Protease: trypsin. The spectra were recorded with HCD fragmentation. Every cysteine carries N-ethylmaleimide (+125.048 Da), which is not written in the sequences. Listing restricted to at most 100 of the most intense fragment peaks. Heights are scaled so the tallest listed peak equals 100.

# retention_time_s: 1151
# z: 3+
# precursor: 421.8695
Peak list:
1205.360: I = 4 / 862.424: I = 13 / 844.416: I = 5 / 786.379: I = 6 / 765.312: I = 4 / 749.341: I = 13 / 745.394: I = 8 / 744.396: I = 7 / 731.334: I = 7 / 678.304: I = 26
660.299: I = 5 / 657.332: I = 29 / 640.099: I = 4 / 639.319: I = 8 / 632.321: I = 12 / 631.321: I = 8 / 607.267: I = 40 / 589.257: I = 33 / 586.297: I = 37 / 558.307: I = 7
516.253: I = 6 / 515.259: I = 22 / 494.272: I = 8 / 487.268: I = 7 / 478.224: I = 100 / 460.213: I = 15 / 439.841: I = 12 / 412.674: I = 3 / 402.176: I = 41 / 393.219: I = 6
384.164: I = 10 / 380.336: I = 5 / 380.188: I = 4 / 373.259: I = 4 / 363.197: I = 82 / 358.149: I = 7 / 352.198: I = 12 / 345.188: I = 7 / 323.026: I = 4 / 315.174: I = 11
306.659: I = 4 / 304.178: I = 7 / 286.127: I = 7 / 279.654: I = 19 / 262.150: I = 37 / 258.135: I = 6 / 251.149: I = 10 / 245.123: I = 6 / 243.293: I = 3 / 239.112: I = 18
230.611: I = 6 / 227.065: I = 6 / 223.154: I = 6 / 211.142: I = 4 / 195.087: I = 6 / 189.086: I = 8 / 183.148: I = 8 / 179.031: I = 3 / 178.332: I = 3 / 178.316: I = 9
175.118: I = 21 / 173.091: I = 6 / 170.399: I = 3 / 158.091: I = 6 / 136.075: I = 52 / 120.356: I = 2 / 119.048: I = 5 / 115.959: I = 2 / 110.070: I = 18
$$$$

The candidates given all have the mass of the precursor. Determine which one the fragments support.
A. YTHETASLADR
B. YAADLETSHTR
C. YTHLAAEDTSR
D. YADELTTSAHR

C, peptide YTHLAAEDTSR.

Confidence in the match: 99%
What each peak is: 110.07 (immonium H) | 136.08 (immonium Y) | 158.09 (y1-17) | 175.12 (y1) | 189.09 (internal-TS) | 223.15 (internal-HL-28) | 230.61 (y4-18(2+)) | 239.11 (internal-TH) | 245.12 (y2-17) | 251.15 (internal-HL) | 258.14 (b4(2+)) | 262.15 (y2) | 345.19 (y3-18) | 352.20 (internal-THL) | 363.20 (y3) | 384.16 (b3-18) | 402.18 (b3) | 460.21 (y4-18) | 478.22 (y4) | 487.27 (a4) | 515.26 (b4) | 586.30 (b5) | 589.26 (y5-18) | 607.27 (y5) | 639.32 (b6-18) | 657.33 (b6) | 660.30 (y6-18) | 678.30 (y6) | 731.33 (y7-18) | 749.34 (y7) | 786.38 (b7) | 844.42 (y8-18) | 862.42 (y8)